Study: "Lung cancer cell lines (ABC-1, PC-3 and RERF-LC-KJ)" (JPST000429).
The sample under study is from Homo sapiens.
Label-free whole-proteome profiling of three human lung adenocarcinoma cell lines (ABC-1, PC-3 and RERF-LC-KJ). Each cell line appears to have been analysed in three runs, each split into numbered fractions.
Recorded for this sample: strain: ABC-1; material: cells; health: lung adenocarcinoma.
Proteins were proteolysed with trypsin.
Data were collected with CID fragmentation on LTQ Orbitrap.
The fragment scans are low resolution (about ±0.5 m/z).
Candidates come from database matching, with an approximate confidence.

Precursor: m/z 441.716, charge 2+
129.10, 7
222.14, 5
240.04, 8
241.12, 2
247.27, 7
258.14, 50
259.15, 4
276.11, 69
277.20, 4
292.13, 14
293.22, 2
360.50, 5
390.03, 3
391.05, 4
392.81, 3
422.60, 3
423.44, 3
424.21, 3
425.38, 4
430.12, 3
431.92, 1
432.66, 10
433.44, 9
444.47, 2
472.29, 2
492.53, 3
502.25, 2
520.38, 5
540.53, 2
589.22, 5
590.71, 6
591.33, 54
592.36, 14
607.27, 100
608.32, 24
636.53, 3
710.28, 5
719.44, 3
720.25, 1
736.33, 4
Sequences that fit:
  YKAEDEK: strong
Bonds covered: 5 of 6
Neutral mass: 881.417 Da
Ions assigned:
  607.27 b5
  276.11 y2
  591.33 y5
  258.14 y2-18
  608.32 b5 isotope
  592.36 y5 isotope
  292.13 b2
  432.66 parent-18^2
  129.10 y1-18
  589.22 b5-18
  391.05 y3
  736.33 b6
  719.44 y6
  502.25 y4-18
  720.25 y6 isotope